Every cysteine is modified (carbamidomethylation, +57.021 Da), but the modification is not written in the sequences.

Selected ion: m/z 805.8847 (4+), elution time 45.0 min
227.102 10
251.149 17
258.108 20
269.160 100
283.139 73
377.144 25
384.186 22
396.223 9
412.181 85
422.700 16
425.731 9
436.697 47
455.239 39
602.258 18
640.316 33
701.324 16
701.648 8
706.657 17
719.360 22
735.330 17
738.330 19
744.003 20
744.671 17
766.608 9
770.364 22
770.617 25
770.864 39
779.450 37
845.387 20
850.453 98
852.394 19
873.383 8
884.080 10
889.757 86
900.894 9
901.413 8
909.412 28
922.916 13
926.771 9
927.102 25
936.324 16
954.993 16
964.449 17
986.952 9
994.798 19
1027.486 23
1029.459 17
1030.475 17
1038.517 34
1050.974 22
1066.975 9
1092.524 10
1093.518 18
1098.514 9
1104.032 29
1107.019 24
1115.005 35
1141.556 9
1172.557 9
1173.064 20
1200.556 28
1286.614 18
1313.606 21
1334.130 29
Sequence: AAPGQEPPEHMAELQRNEQEQPLGQWHL
Confidence: 90%
PTMs: none; Share of listed intensity explained: 50%; Backbone bonds with an ion: 10 of 27; From protein: Sulfhydryl oxidase 1 (QSOX1, O00391); Location: 615-642; Organism: Homo sapiens; Residues the ladder does not order: P3-E6, P7-E9, A12-Q21, P22-L23, G24-Q25
Annotated peaks: 251.149 [y2-H2O]; 269.160 [y2]; 283.139 [int PGQ]; 396.223 [int QPLG]; 412.181 [int PGQE]; 425.731 [y7++]; 455.239 [y3]; 640.316 [y5]; 719.360 [int PLGQWH]; 770.364 [y26++++]; 770.617 [y26++++ isotope]; 770.864 [y26++++ 2nd isotope]; 850.453 [y7]; 889.757 [y22+++]; 1030.475 [b27+++]; 1038.517 [y17++]; 1104.032 [y18++]; 1172.557 [y19++]; 1173.064 [y19++ isotope]; 1334.130 [y22++]

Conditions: The biological source of the sample is Homo sapiens. Sample conditions: strain: MDA-MB-231; material: conditioned medium (secretome); method: SILAC, Q Exactive. These are HCD spectra.